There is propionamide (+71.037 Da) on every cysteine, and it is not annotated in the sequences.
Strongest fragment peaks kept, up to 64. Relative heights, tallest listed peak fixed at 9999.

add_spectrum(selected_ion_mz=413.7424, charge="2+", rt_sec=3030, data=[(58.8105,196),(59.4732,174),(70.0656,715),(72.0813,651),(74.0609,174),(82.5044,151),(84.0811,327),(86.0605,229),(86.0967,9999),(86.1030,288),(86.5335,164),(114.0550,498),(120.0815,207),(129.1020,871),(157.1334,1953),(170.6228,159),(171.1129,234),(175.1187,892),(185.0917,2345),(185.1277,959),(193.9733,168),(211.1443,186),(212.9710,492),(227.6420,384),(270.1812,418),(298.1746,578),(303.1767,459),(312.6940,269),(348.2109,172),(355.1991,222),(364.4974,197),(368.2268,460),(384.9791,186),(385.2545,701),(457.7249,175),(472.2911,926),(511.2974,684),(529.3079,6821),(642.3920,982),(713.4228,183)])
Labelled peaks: 175.1187: y1 +R; 385.2545: y3 +PL; 472.2911: y4 +S; 529.3079: y5 +G; 642.3920: y6 +L; 713.4228: y7 +A; 114.0550: b1 +[Acetyl]-A; 185.0917: b2 +A; 298.1746: b3 +L; 355.1991: b4 +G; 368.2268: y3-NH3; 227.6420: y4-H2O^2; 511.2974: y5-H2O; 312.6940: y6-H2O^2; 348.2109: y7-H2O^2; 86.0605: a1; 270.1812: a3; 157.1334: internal AL-CO; 171.1129: internal LG; 185.1277: internal AL; 211.1443: internal PL; 70.0656: P immonium; 86.0967: L/I immonium
Shortlist:
1. [Acetyl]-AALGSPLR 0.99
PTMs: acetylation on the N-terminus
Molecular formula: C36H63N11O11
Theoretical neutral mass: 825.4709 Da
Error: -0.7 ppm
Share of listed intensity explained: 86%
Backbone bonds with an ion: 6 of 7

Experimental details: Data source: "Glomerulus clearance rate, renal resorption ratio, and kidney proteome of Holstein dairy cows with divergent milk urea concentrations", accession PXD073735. The sample under study is from Bos taurus. Sample conditions: strain: German Holstein; material: kidney cortex and medulla; medium: total mixed ration, 15% crude protein. The enzyme used for digestion was trypsin. Analysis was carried out on Q Exactive HF.